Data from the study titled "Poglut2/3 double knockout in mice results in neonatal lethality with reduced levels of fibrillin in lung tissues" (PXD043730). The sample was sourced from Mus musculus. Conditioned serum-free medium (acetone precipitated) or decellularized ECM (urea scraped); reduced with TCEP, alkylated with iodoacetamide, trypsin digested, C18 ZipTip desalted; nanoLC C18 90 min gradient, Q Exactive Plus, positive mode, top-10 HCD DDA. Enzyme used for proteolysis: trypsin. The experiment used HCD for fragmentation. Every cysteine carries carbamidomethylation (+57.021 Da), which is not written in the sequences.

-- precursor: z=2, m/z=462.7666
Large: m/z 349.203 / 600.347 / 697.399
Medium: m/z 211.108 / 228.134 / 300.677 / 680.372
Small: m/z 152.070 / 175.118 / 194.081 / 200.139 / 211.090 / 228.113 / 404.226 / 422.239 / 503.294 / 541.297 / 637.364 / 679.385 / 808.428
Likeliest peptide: VQPPVQTR
Reliability: firm, 99%
Elemental formula: C40H69N13O12
Calculated mass: 923.5189 Da
Precursor error: -0.2 ppm
Matched intensity: 96%
Bonds covered: 5 of 7
Stretches of unproven order: V1-Q2, Q6-T7
Annotation:
- 697.399: y6
- 349.203: y6^2
- 600.347: y5
- 228.134: b2
- 211.108: b2-17
- 300.677: y5^2
- 680.372: y6-17
- 404.226: y3
- 503.294: y4
- 808.428: y7-17
- 175.118: y1
- 422.239: b4
- 200.139: a2
- 679.385: y6-18